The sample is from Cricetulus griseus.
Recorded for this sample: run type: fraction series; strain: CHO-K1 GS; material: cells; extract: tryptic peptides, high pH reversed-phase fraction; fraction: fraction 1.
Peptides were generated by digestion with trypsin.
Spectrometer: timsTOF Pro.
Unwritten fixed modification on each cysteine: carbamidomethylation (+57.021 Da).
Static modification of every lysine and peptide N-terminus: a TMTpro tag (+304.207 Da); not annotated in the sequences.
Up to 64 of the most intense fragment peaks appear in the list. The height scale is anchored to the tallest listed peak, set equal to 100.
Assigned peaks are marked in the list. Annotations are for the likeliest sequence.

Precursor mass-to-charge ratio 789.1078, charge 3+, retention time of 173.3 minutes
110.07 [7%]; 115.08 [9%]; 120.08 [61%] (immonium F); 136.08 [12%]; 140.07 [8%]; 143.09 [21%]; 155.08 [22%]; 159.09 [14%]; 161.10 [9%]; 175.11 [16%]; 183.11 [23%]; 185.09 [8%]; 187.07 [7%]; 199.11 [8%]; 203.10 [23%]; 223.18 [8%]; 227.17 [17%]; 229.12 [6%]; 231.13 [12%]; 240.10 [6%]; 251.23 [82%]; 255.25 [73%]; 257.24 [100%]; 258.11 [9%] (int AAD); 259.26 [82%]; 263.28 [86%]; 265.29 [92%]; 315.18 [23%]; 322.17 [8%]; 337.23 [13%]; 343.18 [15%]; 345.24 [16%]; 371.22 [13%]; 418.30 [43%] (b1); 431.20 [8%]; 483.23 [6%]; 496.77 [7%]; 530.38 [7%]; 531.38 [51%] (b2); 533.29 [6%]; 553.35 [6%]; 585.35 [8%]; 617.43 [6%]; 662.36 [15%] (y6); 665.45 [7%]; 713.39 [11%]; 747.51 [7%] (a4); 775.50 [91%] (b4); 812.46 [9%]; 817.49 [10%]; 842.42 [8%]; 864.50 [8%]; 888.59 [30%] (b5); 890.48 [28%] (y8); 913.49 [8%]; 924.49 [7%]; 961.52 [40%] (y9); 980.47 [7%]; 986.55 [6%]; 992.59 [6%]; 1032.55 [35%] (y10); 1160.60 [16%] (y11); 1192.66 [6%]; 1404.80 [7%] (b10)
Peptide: ILPFLSTEQAADILMATAR
Estimated probability: 0.99
Alternative assignments: none close
Mods: only the fixed ones | Molecular formula: C100[13C]7H178N24[15N]2O31S | Mass error: -1.3 ppm | Matched intensity: 30% | Cleavages seen: 9 of 18 | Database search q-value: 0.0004 | Order taken from the database: P3-F4, S6-E8, D12-I13, L14-R19